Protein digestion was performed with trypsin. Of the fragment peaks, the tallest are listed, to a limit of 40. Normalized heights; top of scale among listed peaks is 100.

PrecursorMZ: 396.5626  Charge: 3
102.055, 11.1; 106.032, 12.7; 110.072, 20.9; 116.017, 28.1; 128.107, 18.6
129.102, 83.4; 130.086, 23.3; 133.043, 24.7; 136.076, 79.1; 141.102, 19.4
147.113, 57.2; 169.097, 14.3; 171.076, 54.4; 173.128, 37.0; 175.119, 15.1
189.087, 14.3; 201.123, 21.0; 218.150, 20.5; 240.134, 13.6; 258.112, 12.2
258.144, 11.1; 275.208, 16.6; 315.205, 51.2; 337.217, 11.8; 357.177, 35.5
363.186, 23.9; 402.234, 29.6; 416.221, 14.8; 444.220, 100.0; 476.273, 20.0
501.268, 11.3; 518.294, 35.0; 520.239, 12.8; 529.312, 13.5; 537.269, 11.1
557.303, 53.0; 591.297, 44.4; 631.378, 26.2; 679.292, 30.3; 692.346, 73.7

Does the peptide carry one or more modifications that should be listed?
No, nothing to report.

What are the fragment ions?
147.113 (y1 +K) | 275.208 (y2 +K) | 518.294 (y4 +NE) | 631.378 (y5 +L) | 444.220 (b4) | 557.303 (b5 +I) | 129.102 (y1-H2O) | 130.086 (y1-NH3) | 501.268 (y4-NH3) | 529.312 (a5) | 357.177 (LNE internal) | 102.055 (imm. E)

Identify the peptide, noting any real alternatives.
RASEILNEKK (confidence 0.99)